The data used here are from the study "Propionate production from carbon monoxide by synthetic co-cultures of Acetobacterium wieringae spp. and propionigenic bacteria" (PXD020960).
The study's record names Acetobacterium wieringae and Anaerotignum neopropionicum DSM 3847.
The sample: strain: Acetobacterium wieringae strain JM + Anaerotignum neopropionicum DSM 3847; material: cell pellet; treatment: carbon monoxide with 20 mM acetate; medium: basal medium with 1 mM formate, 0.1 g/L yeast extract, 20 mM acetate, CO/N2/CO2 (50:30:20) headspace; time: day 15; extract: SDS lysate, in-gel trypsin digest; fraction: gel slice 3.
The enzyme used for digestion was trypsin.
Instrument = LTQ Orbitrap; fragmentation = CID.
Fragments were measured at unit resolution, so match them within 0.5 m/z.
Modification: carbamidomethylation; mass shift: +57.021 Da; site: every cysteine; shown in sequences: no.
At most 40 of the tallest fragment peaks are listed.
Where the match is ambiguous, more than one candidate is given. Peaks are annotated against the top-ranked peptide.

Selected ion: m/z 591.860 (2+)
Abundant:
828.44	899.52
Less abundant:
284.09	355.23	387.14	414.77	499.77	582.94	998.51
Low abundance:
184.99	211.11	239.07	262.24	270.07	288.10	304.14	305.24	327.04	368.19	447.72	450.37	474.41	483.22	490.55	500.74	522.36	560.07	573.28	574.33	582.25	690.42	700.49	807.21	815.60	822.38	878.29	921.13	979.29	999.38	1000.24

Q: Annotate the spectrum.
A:
828.44 → y8
414.77 → y8 2+
899.52 → y9 +A
450.37 → y9 2+
998.51 → y10 +V
499.77 → y10 2+
184.99 → b2 +AL
284.09 → b3 +V
355.23 → b4 +A
807.21 → b8
878.29 → b9 +A
979.29 → b10 +T
288.10 → y3-NH3
327.04 → a4
582.94 → prec-H2O 2+
999.38 → y10 iso1

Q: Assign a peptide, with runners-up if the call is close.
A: ALVAPIELATGK
Match confidence: high

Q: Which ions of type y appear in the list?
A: y8, y9 and y10.

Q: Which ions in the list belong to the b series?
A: b2, b3, b4, b8, b9 and b10.

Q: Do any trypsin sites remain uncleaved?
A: No.

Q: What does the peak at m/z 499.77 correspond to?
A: For m/z 499.77, the assignment is y10 2+: the last 10 residues (VAPIELATGK), charge 2+.